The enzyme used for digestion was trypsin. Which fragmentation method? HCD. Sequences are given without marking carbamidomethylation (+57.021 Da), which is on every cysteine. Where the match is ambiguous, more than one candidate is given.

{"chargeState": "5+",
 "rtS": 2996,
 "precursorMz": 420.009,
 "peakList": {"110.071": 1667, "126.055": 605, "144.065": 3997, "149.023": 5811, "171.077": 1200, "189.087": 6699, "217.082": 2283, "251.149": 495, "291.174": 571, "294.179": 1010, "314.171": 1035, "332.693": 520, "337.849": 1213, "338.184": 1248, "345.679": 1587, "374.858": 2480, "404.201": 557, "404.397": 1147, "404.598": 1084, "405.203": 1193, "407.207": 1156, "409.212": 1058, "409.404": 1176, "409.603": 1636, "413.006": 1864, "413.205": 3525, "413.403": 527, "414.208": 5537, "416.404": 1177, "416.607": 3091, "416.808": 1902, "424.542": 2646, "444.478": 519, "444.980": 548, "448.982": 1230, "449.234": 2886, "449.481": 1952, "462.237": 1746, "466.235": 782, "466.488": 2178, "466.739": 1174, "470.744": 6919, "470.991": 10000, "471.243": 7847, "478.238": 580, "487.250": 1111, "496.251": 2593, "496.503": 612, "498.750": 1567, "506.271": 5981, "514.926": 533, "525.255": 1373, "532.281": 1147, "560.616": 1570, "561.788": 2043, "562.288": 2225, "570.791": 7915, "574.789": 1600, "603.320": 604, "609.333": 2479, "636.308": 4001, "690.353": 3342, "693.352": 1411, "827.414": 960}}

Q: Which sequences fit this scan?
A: DTSLHSALMEAIHSAGGKDR
ID confidence: high
Lower-ranked matches: none

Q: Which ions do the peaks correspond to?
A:
- 110.071: immonium H
- 189.087: a2
- 217.082: b2
- 251.149: int(LH)
- 314.171: y9³⁺
- 337.849: y10³⁺
- 338.184: int(SLH)
- 345.679: y7²⁺
- 404.201: b8-H2O²⁺
- 405.203: y8-H2O²⁺
- 413.205: b8²⁺
- 414.208: y8²⁺
- 416.404: precursor-H2O⁵⁺
- 416.607: precursor-NH3⁵⁺
- 416.808: precursor-NH3⁵⁺ isotope
- 424.542: y12³⁺
- 462.237: y13³⁺
- 470.744: y9²⁺
- 471.243: y9²⁺ isotope
- 506.271: y10²⁺
- 514.926: y15³⁺
- 532.281: y5
- 560.616: y16³⁺
- 561.788: y11-H2O²⁺
- 562.288: y11-H2O²⁺ isotope
- 570.791: y11²⁺
- 603.320: y6
- 636.308: y12²⁺
- 690.353: y7
- 827.414: y8

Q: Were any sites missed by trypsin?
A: After K18; 1 in total.